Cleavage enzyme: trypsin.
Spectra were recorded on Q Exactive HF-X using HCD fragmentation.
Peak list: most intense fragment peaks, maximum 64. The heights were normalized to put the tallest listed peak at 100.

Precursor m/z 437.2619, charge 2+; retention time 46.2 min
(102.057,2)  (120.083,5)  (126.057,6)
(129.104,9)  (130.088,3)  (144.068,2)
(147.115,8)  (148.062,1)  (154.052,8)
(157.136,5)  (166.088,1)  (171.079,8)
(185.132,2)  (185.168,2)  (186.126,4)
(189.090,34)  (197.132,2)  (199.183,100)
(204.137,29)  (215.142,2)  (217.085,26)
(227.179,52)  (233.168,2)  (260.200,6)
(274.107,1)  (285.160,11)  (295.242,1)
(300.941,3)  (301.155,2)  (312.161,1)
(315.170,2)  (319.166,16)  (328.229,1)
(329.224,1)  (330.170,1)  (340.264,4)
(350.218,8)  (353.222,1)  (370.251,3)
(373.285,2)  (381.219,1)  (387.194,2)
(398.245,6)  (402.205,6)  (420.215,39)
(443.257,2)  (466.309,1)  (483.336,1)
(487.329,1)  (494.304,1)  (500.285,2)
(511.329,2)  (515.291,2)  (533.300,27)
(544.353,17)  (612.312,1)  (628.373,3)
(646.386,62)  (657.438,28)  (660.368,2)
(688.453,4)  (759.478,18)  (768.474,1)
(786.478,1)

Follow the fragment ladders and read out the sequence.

Precursor neutral mass is 872.509 Da (m/z 437.2619, charge state 2+).

y fragments, read from the C-terminus, starting with one water and one proton (19.018):
y1 147.115: +128.097 = K
y2 260.200: +113.085 = L/I
y3 373.285: +113.085 = L/I
y4 487.329: +114.044 = N
y5 544.353: +57.024 = G
y6 657.438: +113.085 = L/I
y7 786.478: +129.040 = E
The gap from the last y ion to the whole peptide (MH+) is 87.04, which corresponds to S

b fragments, read from the N-terminus, starting with one proton (1.007):
b2 217.085: +216.078 = possibly D + T, or E + S
b3 330.170: +113.085 = L/I
b4 387.194: +57.024 = G

The match is the peptide SELGNLLK. Its calculated mass is 872.497 Da. The ladders do not distinguish L from I.

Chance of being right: 99%
Assignments: 102.057 immonium E | 129.104 y1-H2O | 130.088 y1-NH3 | 147.115 y1 | 189.090 a2 | 217.085 b2 | 260.200 y2 | 285.160 int(LGN) | 312.161 b3-H2O | 329.224 y6^2 | 330.170 b3 | 373.285 y3 | 387.194 b4 | 398.245 int(LGNL) | 487.329 y4 | 544.353 y5 | 657.438 y6 | 768.474 y7-H2O | 786.478 y7
Likely co-fragmented peptide: LLLITDGK (2+, m/z 436.78): 204.137 y2 | 227.179 b2 | 319.166 y3 | 340.264 b3 | 420.215 y4 | 533.300 y5 | 646.386 y6